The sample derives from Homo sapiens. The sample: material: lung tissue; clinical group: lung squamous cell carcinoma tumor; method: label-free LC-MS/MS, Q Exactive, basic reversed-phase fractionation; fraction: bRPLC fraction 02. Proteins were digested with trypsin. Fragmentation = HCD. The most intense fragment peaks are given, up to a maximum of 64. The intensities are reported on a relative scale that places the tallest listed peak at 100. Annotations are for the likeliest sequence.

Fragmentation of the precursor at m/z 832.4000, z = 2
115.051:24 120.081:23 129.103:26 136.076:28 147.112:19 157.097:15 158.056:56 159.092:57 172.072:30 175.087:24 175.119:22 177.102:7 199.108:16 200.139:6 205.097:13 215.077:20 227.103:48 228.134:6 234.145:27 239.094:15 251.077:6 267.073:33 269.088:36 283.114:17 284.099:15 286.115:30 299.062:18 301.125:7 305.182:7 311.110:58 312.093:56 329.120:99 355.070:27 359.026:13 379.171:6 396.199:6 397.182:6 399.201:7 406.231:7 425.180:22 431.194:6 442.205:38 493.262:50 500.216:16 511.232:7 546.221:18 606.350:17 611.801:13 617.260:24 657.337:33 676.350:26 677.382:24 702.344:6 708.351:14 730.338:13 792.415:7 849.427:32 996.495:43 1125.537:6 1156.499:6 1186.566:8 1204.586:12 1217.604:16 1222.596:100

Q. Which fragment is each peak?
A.
147.112: y1 +K
234.145: y2 +S
305.182: y3 +A
406.231: y4 +T
493.262: y5 +S
606.350: y6 +I
677.382: y7 +A
792.415: y8 +D
849.427: y9 +G
996.495: y10 +F
1125.537: y11 +E
1222.596: y12 +P
611.801: y12^2
158.056: b1 +(carb)-N
215.077: b2 +G
329.120: b3 +N
442.205: b4 +L
129.103: y1-H2O
1204.586: y12-H2O
311.110: b3-H2O
312.093: b3-NH3
425.180: b4-NH3
301.125: a3
172.072: GN internal
177.102: FG-CO internal
199.108: PE-CO internal
200.139: NL-CO internal
205.097: FG internal
227.103: PE internal
228.134: NL internal
431.194: PEFG internal
546.221: PEFGD internal
617.260: PEFGDA internal
120.081: imm(F)

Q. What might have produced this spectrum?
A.
1) (carb)-NGNLPEFGDAISTASK	confident

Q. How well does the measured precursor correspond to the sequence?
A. Referenced to the computed m/z of 832.3997, the error is +0.3 ppm.

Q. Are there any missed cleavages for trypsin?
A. None.